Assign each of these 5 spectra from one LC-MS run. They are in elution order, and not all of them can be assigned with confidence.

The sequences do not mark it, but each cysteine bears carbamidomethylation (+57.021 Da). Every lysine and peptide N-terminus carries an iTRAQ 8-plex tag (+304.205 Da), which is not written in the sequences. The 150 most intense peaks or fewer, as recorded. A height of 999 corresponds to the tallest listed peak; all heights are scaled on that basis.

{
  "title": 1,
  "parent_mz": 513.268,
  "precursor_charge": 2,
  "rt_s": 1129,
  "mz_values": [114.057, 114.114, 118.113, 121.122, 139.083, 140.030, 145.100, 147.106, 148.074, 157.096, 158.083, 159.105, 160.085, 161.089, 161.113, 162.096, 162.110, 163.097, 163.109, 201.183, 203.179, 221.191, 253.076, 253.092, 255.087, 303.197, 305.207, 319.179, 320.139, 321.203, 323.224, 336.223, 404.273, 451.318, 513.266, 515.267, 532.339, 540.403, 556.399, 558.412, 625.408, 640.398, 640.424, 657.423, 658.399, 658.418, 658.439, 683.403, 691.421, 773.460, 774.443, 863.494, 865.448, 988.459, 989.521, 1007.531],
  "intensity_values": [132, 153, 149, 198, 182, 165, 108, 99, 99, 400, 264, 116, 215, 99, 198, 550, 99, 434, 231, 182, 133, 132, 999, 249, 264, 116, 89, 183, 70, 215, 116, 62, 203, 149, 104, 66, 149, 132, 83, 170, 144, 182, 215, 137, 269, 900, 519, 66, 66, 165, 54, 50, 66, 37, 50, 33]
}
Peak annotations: none
Sequence: no confident match
Neutral mass: 1024.521 Da

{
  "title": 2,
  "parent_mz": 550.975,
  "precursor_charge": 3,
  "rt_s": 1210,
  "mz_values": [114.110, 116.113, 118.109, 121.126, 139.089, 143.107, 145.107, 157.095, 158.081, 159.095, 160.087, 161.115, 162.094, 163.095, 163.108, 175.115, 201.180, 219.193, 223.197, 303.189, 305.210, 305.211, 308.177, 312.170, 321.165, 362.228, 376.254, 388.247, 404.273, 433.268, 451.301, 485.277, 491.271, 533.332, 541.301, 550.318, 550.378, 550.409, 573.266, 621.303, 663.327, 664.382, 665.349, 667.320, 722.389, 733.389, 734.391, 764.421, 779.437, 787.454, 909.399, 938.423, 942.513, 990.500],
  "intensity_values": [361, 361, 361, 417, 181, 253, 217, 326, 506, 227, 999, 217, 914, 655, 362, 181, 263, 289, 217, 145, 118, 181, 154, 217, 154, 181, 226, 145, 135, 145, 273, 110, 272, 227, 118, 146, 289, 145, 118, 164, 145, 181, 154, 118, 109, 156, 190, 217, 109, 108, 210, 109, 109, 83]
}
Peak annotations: none
Sequence: no reliable match
Neutral mass: 1649.903 Da

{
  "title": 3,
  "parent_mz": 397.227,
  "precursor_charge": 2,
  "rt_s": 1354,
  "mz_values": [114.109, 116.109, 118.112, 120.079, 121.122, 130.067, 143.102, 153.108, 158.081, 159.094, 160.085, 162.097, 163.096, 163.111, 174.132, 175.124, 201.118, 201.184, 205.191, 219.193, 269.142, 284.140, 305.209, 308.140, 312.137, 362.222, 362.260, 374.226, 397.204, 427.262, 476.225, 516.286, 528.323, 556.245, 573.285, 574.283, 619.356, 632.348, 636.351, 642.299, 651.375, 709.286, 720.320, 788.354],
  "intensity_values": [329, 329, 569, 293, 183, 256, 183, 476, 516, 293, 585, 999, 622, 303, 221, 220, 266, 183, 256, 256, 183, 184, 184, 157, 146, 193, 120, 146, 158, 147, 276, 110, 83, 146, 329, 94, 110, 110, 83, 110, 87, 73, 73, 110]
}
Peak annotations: none
Sequence: no confident match
Neutral mass: 792.439 Da

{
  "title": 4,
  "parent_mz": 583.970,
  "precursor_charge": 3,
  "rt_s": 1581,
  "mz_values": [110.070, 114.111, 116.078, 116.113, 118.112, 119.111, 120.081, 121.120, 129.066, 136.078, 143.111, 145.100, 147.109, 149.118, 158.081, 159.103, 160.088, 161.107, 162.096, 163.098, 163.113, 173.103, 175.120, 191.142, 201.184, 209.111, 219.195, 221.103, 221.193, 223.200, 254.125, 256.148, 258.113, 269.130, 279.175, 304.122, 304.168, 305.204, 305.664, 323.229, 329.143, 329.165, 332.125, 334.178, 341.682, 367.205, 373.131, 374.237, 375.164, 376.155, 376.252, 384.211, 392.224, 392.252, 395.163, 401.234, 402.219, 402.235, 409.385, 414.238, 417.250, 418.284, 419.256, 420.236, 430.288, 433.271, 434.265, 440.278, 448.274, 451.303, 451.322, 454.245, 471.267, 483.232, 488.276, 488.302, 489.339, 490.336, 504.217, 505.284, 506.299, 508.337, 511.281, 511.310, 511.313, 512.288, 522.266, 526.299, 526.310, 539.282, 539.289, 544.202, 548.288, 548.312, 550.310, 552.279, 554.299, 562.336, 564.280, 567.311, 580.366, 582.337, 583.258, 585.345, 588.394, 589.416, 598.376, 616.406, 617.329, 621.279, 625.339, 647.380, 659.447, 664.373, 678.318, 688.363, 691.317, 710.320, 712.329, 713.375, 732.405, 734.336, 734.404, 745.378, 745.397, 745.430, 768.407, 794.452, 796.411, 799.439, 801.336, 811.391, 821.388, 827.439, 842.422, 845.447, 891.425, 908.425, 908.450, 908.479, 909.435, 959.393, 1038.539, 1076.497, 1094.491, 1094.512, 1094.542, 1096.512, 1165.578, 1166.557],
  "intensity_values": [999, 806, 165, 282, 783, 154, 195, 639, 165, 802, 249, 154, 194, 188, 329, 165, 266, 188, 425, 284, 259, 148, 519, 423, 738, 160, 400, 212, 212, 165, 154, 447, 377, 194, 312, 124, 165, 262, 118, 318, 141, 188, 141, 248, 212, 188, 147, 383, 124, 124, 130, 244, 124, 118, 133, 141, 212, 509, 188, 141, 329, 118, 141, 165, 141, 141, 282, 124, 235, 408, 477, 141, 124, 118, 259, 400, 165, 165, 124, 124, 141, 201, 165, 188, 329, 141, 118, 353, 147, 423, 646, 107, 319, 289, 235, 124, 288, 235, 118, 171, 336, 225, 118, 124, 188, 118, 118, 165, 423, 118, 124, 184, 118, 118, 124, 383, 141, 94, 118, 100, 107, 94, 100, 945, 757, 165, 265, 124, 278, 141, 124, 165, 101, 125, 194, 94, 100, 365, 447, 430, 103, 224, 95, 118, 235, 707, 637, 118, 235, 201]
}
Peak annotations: none
Sequence: unknown
Neutral mass: 1748.888 Da

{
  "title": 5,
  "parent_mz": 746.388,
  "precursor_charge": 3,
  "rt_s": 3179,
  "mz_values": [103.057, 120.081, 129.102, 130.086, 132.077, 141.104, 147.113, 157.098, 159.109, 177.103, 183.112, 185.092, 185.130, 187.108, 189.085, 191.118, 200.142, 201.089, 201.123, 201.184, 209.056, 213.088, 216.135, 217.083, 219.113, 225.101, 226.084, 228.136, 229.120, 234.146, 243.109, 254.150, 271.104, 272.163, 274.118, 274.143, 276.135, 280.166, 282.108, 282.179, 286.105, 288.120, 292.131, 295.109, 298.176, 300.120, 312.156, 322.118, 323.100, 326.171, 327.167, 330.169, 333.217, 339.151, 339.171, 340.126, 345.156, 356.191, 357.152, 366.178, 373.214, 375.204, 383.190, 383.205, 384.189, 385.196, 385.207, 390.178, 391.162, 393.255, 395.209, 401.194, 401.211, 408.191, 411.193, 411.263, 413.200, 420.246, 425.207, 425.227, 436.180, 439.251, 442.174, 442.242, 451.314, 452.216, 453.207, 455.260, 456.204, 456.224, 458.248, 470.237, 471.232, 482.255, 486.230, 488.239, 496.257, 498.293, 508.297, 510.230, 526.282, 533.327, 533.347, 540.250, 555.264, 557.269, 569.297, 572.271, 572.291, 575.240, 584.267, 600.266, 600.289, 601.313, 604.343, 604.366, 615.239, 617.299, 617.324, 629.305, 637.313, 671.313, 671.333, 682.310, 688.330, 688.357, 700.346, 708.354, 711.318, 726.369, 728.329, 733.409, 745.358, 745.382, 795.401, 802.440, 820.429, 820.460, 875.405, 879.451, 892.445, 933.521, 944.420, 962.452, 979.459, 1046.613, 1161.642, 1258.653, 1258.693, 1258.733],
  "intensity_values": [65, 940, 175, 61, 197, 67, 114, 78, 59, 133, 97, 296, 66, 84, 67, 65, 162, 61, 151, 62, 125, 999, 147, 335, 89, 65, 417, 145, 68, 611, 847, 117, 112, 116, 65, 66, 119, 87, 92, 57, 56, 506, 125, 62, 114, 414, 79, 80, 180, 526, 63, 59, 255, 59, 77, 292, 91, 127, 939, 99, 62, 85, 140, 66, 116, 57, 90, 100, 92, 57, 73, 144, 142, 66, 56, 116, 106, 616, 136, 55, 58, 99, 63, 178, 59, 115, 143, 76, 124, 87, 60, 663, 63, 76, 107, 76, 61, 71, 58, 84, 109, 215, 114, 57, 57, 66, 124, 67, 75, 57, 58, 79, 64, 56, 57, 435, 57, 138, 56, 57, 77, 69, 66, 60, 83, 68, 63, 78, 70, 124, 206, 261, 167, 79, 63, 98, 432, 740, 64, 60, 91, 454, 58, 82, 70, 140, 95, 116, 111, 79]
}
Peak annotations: none
Sequence: unassigned
Neutral mass: 2236.142 Da

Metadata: Taxon: Felis catus. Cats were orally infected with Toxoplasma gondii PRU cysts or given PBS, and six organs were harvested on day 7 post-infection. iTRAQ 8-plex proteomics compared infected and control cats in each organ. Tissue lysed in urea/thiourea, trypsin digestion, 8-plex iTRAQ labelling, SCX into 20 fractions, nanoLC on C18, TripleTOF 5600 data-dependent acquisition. Recorded for this sample: time: 7 days post-infection. The protease used was trypsin. Spectrometer: TripleTOF 5600.